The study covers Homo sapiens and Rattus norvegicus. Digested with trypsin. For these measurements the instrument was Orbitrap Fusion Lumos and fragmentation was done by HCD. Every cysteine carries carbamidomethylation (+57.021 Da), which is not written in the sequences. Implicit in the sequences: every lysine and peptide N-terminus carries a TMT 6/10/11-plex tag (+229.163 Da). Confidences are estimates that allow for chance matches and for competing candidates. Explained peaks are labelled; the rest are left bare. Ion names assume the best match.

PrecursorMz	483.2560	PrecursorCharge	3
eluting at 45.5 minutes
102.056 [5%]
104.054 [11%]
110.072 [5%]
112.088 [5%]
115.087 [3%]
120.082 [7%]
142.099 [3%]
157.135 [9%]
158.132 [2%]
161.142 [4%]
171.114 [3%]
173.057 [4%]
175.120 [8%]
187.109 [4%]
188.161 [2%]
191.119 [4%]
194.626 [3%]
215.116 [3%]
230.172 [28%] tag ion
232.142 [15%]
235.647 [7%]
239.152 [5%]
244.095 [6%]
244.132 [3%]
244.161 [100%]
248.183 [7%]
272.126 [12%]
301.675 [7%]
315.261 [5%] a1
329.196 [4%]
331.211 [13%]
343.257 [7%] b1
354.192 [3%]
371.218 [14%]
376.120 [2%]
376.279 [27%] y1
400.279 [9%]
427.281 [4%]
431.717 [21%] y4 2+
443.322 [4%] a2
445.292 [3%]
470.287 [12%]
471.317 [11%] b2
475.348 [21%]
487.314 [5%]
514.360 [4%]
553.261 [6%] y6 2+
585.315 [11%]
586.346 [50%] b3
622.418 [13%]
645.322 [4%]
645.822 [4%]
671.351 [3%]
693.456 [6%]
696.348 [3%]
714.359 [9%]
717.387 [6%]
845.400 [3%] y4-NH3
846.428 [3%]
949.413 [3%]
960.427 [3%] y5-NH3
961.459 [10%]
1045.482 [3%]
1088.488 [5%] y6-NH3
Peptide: IQDWYDK with a sodium ion in place of a proton (+21.982 Da) (unlocalised)
How sure: moderate